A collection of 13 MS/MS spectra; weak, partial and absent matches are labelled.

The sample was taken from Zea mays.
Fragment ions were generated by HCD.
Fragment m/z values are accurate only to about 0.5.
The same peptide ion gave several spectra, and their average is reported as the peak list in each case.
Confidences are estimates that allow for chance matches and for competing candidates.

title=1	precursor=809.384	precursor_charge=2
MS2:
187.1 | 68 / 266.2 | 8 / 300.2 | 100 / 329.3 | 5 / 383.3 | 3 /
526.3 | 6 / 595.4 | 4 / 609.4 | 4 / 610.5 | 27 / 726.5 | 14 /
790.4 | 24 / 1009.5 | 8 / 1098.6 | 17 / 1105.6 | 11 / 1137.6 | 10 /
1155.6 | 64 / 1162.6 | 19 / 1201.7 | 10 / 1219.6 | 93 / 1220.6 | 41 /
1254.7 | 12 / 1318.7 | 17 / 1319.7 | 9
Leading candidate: GELVGGSDIVM[+15.9949]EMHK
Conf.: 50%
Close rivals: GELVGGSDIVMEM[+15.9949]HK (prob. 35%)
The site of the modification is ambiguous.
Ion assignments, taking the likeliest candidate:
* 300.2 = b3
* 1219.6 = y11
* 187.1 = b2
* 1220.6 = y11 iso1
* 610.5 = y11++
* 790.4 = y6
* 1162.6 = y10
* 1318.7 = y12
* 1105.6 = y9
* 1201.7 = y11-H2O
* 1319.7 = y12 iso1
* 266.2 = y2-H2O
* 526.3 = y4-H2O

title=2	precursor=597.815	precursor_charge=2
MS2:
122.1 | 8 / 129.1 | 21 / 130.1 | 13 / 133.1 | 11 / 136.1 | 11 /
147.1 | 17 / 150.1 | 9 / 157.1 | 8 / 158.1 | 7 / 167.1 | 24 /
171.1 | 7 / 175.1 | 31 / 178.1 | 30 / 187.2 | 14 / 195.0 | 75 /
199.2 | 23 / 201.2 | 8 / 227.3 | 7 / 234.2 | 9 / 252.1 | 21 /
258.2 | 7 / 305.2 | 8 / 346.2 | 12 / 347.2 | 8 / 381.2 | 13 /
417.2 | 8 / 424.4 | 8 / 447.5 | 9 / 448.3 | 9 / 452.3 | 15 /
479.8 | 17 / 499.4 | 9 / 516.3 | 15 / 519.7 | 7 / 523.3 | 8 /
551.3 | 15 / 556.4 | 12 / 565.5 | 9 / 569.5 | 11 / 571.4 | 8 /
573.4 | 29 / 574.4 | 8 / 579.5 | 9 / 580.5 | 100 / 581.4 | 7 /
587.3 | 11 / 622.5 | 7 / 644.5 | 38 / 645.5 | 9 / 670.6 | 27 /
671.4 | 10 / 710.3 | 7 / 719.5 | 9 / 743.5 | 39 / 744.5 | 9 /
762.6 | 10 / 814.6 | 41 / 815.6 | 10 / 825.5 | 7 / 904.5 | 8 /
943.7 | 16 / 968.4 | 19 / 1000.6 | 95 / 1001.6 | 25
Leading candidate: GHGEAVAPTSLR
Conf.: 99%
Theoretical neutral mass: 1193.6153 Da
Ion assignments:
* 1000.6 = y10
* 195.0 = b2
* 814.6 = y8
* 743.5 = y7
* 644.5 = y6
* 175.1 = y1
* 573.4 = y5
* 1001.6 = y10 iso1
* 167.1 = a2
* 252.1 = b3
* 943.7 = y9
* 452.3 = b5
* 551.3 = b6
* 381.2 = b4
* 556.4 = y5-NH3
* 569.5 = y11++
* 815.6 = y8 iso1
* 234.2 = b3-H2O
* 645.5 = y6 iso1
* 744.5 = y7 iso1
* 719.5 = b8
* 157.1 = y1-H2O
* 574.4 = y5 iso1
* 523.3 = a6
* 424.4 = a5
* 622.5 = b7

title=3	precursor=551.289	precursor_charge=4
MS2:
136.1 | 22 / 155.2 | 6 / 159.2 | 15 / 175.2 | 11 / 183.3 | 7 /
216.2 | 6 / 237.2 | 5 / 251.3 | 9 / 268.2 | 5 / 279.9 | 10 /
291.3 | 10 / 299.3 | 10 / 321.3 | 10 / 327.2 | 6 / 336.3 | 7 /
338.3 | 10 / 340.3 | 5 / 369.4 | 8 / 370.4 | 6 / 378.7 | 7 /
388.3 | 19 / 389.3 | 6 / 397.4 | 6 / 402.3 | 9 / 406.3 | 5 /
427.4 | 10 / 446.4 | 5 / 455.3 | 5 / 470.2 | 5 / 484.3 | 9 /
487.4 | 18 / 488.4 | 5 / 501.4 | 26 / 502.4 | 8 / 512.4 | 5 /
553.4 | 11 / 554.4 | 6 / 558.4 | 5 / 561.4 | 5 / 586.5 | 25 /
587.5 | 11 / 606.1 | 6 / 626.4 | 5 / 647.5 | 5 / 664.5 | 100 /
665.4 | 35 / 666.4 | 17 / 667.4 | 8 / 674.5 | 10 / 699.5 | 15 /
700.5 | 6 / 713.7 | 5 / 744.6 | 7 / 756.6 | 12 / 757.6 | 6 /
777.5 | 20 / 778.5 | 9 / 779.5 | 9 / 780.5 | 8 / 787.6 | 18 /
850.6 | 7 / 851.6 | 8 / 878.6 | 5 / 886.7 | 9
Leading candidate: IHHVVIGPLEDNTIYYYR
Conf.: 99%
Theoretical neutral mass: 2201.1269 Da
Ion assignments:
* 664.5 = y4
* 665.4 = y4 iso1
* 501.4 = y3
* 586.5 = b5
* 136.1 = immonium Y
* 777.5 = y5
* 388.3 = b3
* 487.4 = b4
* 699.5 = b6
* 756.6 = b7
* 587.5 = b5 iso1
* 175.2 = y1
* 338.3 = y2
* 427.4 = b8++
* 321.3 = y2-NH3
* 251.3 = b2
* 484.3 = b9++ or y3-NH3
* 778.5 = y5 iso1
* 502.4 = y3 iso1
* 851.6 = b15++
* 700.5 = b6 iso1
* 757.6 = b7 iso1
* 606.1 = b11++
* 488.4 = b4 iso1
* 713.7 = b13++
* 878.6 = y6
* 558.4 = a5

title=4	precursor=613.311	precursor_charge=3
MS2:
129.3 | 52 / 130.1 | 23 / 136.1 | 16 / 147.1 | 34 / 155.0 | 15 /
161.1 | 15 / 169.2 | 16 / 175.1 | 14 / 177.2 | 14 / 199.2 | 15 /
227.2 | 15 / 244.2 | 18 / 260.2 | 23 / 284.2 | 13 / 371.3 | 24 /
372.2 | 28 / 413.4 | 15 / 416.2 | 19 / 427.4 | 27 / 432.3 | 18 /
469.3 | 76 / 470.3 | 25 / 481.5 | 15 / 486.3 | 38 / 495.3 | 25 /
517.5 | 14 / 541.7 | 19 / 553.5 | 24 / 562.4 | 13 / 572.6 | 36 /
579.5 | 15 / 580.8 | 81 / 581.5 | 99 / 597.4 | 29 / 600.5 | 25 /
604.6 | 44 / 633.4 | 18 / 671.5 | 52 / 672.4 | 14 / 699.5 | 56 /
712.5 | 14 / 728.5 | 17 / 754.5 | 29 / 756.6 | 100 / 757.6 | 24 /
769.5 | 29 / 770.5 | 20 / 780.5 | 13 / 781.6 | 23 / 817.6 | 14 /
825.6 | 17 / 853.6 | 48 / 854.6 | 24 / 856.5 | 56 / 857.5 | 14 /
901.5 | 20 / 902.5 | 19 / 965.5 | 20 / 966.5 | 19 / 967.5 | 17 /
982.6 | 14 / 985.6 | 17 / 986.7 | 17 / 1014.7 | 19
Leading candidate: GFARPAVGPESGDQPPQK
Conf.: 99%
Theoretical neutral mass: 1836.9119 Da
Ion assignments:
* 756.6 = b8
* 469.3 = y4
* 699.5 = b7
* 856.5 = y8
* 129.3 = y1-H2O
* 853.6 = b9
* 147.1 = y1
* 597.4 = y5
* 769.5 = y7
* 372.2 = y3
* 427.4 = b9++
* 600.5 = b6
* 470.3 = y4 iso1
* 854.6 = b9 iso1
* 757.6 = b8 iso1
* 432.3 = b4
* 985.6 = y9
* 579.5 = y5-H2O
* 982.6 = b10
* 817.6 = y16++
* 712.5 = y6
* 857.5 = y8 iso1
* 177.2 = a2

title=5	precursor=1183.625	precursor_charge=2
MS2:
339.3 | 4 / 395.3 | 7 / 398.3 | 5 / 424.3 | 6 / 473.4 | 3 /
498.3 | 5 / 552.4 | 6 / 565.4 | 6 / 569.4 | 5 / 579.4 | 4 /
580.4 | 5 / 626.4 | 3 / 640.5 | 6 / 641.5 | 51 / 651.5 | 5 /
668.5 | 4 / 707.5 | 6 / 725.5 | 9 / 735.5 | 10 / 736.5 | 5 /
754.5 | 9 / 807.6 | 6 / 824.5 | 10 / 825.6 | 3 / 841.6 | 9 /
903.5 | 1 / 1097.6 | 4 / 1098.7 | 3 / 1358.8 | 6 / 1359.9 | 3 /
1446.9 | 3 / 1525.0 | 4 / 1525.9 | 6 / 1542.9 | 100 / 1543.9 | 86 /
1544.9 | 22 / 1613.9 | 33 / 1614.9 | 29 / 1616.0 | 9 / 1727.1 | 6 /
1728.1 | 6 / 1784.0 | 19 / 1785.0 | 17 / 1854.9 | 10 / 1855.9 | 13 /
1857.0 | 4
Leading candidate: GAGAVGVAGLAPSSSSQQSLPAQVAR
Conf.: 90%
Theoretical neutral mass: 2365.2350 Da
Ion assignments:
* 1542.9 = y15
* 1543.9 = y15 iso1
* 641.5 = y6
* 1613.9 = y16
* 1614.9 = y16 iso1
* 1784.0 = y18
* 1785.0 = y18 iso1
* 1855.9 = y19 iso1
* 735.5 = b10-H2O
* 1854.9 = y19
* 824.5 = b11
* 754.5 = y7
* 725.5 = a10
* 841.6 = y8
* 395.3 = b6-H2O
* 1727.1 = y17
* 565.4 = b8-H2O
* 1728.1 = y17 iso1
* 640.5 = b9
* 1358.8 = y13
* 1097.6 = y10
* 1525.0 = y15-H2O
* 339.3 = b5-NH3
* 1359.9 = y13 iso1
* 473.4 = y4
* 1098.7 = y10 iso1
* 825.6 = b11 iso1
* 903.5 = b12-H2O

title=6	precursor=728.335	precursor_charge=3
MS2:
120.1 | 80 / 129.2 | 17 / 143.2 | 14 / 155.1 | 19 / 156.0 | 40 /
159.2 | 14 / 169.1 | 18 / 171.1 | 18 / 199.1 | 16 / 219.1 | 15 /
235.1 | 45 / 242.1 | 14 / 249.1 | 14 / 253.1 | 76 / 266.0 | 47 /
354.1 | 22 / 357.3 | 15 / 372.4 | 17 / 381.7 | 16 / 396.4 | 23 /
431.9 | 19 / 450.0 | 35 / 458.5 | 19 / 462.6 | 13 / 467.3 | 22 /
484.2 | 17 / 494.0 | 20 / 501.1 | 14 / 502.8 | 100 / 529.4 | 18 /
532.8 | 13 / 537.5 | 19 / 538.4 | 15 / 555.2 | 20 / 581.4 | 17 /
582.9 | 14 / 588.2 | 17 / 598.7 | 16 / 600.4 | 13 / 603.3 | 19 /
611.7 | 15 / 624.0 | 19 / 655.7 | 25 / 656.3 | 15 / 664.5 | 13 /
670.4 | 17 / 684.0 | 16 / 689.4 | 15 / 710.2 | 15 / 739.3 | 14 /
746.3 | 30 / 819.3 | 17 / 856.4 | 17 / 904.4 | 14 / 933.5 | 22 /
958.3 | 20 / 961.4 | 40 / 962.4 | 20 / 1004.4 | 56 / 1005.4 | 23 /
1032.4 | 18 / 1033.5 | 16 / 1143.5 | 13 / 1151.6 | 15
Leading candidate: HQPSPSQGNAFAGSAGTSFTPH
Conf.: 99%
Theoretical neutral mass: 2181.9828 Da
Ion assignments:
* 502.8 = b10++
* 120.1 = immonium F
* 253.1 = y2
* 1004.4 = b10
* 266.0 = b2
* 235.1 = y2-H2O
* 156.0 = y1
* 961.4 = y10
* 746.3 = y7
* 1005.4 = b10 iso1
* 933.5 = b9
* 354.1 = y3
* 467.3 = b9++
* 962.4 = y10 iso1
* 1032.4 = y11
* 581.4 = y12-H2O++
* 819.3 = b8
* 588.2 = y5
* 684.0 = b14++
* 381.7 = b7++
* 710.2 = b15-H2O++
* 1151.6 = b11
* 611.7 = b12++
* 689.4 = y6
* 501.1 = y4
* 904.4 = y9
* 249.1 = b2-NH3

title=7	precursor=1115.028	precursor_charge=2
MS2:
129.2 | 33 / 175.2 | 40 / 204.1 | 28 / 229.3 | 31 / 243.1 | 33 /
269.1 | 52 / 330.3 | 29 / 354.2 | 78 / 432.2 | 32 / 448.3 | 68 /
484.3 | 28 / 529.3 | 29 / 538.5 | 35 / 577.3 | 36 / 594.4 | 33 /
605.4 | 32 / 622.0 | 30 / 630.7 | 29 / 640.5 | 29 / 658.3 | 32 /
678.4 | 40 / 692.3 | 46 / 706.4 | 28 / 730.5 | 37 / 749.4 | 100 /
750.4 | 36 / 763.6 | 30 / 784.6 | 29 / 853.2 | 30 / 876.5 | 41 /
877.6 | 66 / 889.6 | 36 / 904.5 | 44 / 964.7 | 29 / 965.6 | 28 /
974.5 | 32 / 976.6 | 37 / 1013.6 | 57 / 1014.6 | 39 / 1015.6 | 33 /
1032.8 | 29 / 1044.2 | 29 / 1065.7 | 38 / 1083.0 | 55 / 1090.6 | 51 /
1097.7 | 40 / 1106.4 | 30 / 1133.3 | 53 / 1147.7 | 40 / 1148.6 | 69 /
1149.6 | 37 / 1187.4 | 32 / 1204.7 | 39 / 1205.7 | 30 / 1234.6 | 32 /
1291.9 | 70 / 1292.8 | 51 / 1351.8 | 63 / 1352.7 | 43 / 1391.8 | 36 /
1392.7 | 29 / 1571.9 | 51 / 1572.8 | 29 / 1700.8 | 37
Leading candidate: GPNIM[+15.9949]EGYFNNVQATESTIK
Conf.: 99%
Theoretical neutral mass: 2228.0419 Da
Ion assignments:
* 749.4 = y7
* 354.2 = a4
* 448.3 = y4
* 877.6 = y8
* 1351.8 = y12
* 269.1 = b3
* 1090.6 = y10
* 1571.9 = y14
* 678.4 = y6
* 1204.7 = y11
* 1700.8 = y15
* 976.6 = y9
* 750.4 = y7 iso1
* 577.3 = y5
* 129.2 = y1-H2O
* 658.3 = b6
* 1205.7 = y11 iso1
* 529.3 = b5
* 1572.8 = y14 iso1
* 640.5 = b6-H2O

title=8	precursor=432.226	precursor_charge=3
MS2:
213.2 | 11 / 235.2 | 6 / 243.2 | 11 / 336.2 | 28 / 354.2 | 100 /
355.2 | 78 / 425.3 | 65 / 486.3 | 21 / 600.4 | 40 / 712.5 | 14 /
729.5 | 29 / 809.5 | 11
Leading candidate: HTDVLENLEPK
Conf.: 90%
Theoretical neutral mass: 1293.6565 Da
Ion assignments:
* 354.2 = b3
* 425.3 = a4
* 600.4 = y5
* 729.5 = y6
* 336.2 = b3-H2O
* 486.3 = y4
* 712.5 = y6-NH3
* 809.5 = b7

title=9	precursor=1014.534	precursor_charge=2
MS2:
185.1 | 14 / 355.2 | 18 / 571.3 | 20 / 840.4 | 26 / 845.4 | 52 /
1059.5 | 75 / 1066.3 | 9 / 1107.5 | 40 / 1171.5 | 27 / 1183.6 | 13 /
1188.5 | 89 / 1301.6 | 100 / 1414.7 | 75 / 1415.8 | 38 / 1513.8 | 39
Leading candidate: KAEGEVILEDVQPSAVSTR
Conf.: 90%
Theoretical neutral mass: 2027.0535 Da
Ion assignments:
* 1301.6 = y12
* 1188.5 = y11
* 1059.5 = y10
* 1414.7 = y13
* 845.4 = y8
* 1513.8 = y14
* 1415.8 = y13 iso1
* 1171.5 = y11-NH3
* 840.4 = b8
* 1183.6 = b11

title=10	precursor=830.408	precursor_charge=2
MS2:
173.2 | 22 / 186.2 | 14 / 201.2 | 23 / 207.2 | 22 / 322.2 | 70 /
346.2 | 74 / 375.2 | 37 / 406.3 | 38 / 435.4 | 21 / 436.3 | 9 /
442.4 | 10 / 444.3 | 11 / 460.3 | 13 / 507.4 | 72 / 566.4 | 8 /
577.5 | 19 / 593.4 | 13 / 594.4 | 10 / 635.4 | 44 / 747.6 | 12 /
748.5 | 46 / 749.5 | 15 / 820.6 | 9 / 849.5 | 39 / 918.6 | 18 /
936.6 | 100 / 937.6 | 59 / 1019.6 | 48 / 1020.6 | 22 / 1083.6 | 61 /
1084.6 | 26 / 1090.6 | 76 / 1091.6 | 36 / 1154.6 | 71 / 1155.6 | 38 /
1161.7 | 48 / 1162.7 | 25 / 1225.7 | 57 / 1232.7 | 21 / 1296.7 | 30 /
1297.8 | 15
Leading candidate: ISYAAAM[+15.9949]STLQTAMGK
Conf.: 99%
Theoretical neutral mass: 1658.8008 Da
Ion assignments:
* 936.6 = y9
* 346.2 = b3-H2O
* 507.4 = y5
* 1154.6 = y11
* 1083.6 = y10
* 937.6 = y9 iso1
* 1225.7 = y12
* 748.5 = y7
* 635.4 = y6
* 849.5 = y8
* 1155.6 = y11 iso1
* 406.3 = y4
* 1296.7 = y13
* 1084.6 = y10 iso1
* 201.2 = b2
* 173.2 = a2
* 435.4 = b4
* 918.6 = y9-H2O
* 749.5 = y7 iso1
* 1297.8 = y13 iso1
* 186.2 = y2-H2O

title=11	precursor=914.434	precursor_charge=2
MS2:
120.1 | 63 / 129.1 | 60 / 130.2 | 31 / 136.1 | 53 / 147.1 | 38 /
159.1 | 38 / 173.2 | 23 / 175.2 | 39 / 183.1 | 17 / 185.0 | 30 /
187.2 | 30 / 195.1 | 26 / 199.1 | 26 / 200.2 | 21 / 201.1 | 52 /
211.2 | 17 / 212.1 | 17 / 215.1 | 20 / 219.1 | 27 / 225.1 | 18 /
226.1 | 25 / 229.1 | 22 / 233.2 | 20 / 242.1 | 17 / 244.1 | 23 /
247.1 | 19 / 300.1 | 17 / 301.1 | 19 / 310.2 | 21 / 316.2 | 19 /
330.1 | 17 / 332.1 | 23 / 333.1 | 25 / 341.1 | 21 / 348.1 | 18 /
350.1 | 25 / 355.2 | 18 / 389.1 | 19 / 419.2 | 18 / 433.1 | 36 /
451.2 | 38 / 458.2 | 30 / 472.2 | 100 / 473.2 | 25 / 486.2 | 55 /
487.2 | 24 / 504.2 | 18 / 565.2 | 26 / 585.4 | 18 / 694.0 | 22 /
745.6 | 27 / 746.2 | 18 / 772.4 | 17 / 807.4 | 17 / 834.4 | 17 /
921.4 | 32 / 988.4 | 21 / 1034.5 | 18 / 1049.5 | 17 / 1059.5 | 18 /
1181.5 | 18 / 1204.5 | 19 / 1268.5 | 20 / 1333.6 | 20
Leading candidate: LAFVESM[+15.9949]INAMTAEER
Conf.: 99%
Theoretical neutral mass: 1826.8543 Da
Ion assignments:
* 120.1 = immonium F
* 486.2 = y4-H2O
* 175.2 = y1
* 433.1 = y3
* 921.4 = y8
* 185.0 = b2
* 487.2 = y4-H2O iso1
* 332.1 = b3
* 1268.5 = y11
* 1181.5 = y10
* 504.2 = y4
* 1034.5 = y9
* 807.4 = y7

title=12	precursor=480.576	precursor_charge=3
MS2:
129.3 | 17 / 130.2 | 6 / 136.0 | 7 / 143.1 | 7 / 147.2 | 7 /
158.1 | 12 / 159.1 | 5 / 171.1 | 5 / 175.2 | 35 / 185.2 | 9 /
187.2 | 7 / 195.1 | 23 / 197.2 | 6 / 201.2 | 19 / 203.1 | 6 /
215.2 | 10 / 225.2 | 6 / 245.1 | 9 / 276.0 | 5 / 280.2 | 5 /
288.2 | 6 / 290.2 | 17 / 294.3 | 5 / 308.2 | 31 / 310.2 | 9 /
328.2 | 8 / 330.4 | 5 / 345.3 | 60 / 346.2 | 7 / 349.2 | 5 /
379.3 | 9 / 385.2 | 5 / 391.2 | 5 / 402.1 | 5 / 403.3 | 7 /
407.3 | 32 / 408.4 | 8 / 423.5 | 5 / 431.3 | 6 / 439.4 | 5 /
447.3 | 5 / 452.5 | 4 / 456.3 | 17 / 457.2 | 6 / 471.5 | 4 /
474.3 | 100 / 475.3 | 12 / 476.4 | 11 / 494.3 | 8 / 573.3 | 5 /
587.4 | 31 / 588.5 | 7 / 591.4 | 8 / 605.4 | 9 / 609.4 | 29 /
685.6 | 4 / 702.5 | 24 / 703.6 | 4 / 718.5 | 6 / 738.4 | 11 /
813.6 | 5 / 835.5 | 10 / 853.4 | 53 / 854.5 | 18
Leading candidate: HGLVSDEDIEGLR
Conf.: 99%
Theoretical neutral mass: 1438.7052 Da
Ion assignments:
* 474.3 = y4
* 345.3 = y3
* 853.4 = b8
* 175.2 = y1
* 407.3 = b4
* 587.4 = y5
* 308.2 = b3
* 609.4 = b6
* 702.5 = y6
* 195.1 = b2
* 854.5 = b8 iso1
* 290.2 = b3-H2O
* 456.3 = y4-H2O
* 158.1 = y1-NH3
* 475.3 = y4 iso1
* 738.4 = b7
* 379.3 = a4
* 494.3 = b5
* 408.4 = b4 iso1
* 588.5 = y5 iso1
* 288.2 = y2
* 457.2 = y4-H2O iso1
* 294.3 = y5++
* 280.2 = a3
* 703.6 = y6 iso1

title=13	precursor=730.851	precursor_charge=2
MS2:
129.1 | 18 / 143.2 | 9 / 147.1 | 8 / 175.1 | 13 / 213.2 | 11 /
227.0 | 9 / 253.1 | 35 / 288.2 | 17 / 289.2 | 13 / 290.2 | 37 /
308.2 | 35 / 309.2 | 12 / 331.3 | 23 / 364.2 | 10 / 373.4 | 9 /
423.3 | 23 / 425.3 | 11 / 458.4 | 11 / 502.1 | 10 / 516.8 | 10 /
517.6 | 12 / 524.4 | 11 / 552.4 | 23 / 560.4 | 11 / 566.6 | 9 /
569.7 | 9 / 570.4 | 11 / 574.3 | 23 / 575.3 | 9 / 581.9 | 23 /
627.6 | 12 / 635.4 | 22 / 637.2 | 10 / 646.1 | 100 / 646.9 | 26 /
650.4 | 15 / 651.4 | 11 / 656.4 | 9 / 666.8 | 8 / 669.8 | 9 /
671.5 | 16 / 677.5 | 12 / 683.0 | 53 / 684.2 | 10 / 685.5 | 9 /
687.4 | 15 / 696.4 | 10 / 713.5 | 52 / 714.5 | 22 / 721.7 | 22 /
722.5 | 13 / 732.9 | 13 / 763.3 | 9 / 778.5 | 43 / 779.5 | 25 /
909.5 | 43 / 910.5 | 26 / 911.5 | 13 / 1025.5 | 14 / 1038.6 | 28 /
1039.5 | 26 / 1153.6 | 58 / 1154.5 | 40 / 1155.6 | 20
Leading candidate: GLHDEMGFSRPSK
Conf.: 99%
Theoretical neutral mass: 1459.6878 Da
Ion assignments:
* 646.1 = y11++
* 1153.6 = y10
* 683.0 = b6
* 778.5 = y7
* 909.5 = y8
* 1154.5 = y10 iso1
* 290.2 = b3-H2O
* 308.2 = b3
* 1038.6 = y9
* 910.5 = y8 iso1
* 779.5 = y7 iso1
* 423.3 = b4
* 574.3 = y5
* 552.4 = b5
* 331.3 = y3
* 129.1 = y1-H2O
* 524.4 = a5
* 684.2 = b6 iso1
* 143.2 = a2
* 575.3 = y5 iso1
* 147.1 = y1